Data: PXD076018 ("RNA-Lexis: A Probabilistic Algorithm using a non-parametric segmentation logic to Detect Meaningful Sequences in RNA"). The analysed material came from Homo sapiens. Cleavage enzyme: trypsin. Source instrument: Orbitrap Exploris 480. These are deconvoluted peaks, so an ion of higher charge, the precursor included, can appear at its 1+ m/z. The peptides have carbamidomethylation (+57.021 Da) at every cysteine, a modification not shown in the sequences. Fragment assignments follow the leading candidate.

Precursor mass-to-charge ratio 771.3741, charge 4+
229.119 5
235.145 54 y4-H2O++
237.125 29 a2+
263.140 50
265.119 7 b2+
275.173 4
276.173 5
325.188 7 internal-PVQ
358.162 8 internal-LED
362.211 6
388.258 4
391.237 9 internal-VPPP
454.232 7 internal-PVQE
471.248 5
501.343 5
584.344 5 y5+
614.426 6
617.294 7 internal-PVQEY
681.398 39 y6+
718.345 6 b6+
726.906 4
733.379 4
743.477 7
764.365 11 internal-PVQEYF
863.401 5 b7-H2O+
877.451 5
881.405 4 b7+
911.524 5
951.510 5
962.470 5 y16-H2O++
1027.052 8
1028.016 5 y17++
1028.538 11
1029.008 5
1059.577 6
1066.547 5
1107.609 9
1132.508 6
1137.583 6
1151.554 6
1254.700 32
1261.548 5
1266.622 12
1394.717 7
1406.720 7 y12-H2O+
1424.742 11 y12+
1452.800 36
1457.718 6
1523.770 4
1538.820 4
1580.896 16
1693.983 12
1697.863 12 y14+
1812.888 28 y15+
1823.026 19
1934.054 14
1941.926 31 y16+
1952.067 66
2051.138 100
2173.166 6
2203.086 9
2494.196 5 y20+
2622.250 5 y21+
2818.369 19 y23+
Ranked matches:
- TYPVQEYFLEDCIQMTHFVPPPKDK, probability 0.99
PTMs: only the fixed ones
Elemental formula: C142H208N32O41S2
Explained intensity: 38%
Protein: ATP-dependent RNA helicase A (DHX9, Q08211)
Protein positions: 567-591
Taxon: Homo sapiens
Precursor neutral mass: 3081.467 Da
Order not fixed by the main ion series: T1-Y2, P3-V4, C12-I13, Q14-V19, P21-K25